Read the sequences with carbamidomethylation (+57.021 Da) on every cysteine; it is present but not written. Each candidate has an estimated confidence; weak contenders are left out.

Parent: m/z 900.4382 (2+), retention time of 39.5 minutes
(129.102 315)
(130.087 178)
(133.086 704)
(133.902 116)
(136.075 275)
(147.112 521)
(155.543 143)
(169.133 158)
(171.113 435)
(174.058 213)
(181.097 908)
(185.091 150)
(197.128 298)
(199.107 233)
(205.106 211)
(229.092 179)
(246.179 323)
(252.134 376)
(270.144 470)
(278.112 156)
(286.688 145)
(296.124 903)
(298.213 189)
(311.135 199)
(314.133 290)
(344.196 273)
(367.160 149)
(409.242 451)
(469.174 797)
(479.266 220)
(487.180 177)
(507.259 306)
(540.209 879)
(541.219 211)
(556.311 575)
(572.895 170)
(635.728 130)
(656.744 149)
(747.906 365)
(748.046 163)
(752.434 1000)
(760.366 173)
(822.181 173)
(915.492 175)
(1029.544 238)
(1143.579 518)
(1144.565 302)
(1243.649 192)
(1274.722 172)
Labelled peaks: {"y1 +K": 147.112, "y2 +V": 246.179, "y3 +Y": 409.242, "y4 +F": 556.311, "y6 +PV": 752.434, "y7 +Y": 915.492, "y8 +N": 1029.544, "y9 +N": 1143.579, "b1 +(ac)-M": 174.058, "b4 +DPT": 487.180, "y1-H2O": 129.102, "y1-NH3": 130.087, "b4-H2O": 469.174, "b5-H2O": 540.209, "int PTA-H2O": 252.134, "int PTA": 270.144, "int DPT-H2O": 296.124, "int DPT": 314.133, "int PVF": 344.196, "int YPVF": 507.259, "immonium Y": 136.075}
Likeliest peptide: (ac)-MDPTAVNNYPVFYVK, 0.99
Modified residues: acetylation on the N-terminus | Explained intensity: 58% | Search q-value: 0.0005 | Source protein: Cullin-like protein, putative (PF3D7_0629800, C6KTD3) | Position in protein: 1-15 | Measured neutral mass: 1798.862 Da

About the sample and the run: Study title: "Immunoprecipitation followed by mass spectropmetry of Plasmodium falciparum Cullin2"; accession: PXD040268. Taxonomy: Plasmodium falciparum 3D7. Proteolysis: trypsin. Spectra from Q Exactive HF, fragmentation method HCD.